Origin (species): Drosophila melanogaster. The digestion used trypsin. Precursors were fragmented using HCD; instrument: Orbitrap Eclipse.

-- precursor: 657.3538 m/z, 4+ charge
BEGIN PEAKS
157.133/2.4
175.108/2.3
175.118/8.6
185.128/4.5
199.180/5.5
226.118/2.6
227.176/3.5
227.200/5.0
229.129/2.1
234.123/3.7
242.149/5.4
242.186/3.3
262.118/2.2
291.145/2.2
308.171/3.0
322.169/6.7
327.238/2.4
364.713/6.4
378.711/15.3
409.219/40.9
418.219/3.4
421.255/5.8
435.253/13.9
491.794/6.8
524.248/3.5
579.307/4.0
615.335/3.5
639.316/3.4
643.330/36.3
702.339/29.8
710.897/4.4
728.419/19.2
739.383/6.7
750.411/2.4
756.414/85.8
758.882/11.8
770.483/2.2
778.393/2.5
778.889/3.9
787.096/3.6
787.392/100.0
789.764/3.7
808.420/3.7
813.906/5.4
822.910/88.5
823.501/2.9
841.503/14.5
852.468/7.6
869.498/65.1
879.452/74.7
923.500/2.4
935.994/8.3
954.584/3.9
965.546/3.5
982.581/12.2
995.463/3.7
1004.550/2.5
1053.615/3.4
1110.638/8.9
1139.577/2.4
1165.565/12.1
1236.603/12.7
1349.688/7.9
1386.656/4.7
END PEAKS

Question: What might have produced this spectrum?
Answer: {"NFRPQIIIAGISC[+57.0215]YSRLLDYAR": "confident, 99%"}

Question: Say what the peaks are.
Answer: [(157.133, "IA-CO internal"), (175.118, "y1+"), (185.128, "IA internal"), (199.180, "II-CO internal"), (226.118, "PQ internal"), (227.176, "II internal"), (229.129, "y2-NH3+"), (234.123, "a2+"), (242.149, "QI internal"), (262.118, "b2+"), (322.169, "b5++"), (378.711, "b6++"), (409.219, "y3+"), (418.219, "b3+"), (435.253, "b7++"), (491.794, "b8++"), (524.248, "y4+"), (615.335, "a5+"), (643.330, "b5+"), (702.339, "y11++"), (728.419, "a6+"), (739.383, "b6-NH3+"), (750.411, "y6+"), (756.414, "b6+"), (758.882, "y12++"), (778.393, "y13-H2O++"), (778.889, "y13-H2O++ iso1"), (787.392, "y13++"), (808.420, "b14-H2O++"), (813.906, "y14-H2O++"), (822.910, "y14++"), (841.503, "a7+"), (852.468, "b7-NH3+"), (869.498, "b7+"), (879.452, "y15++"), (935.994, "y16++"), (954.584, "a8+"), (982.581, "b8+"), (1053.615, "b9+"), (1110.638, "b10+"), (1139.577, "y9-NH3+"), (1386.656, "y11-NH3+")]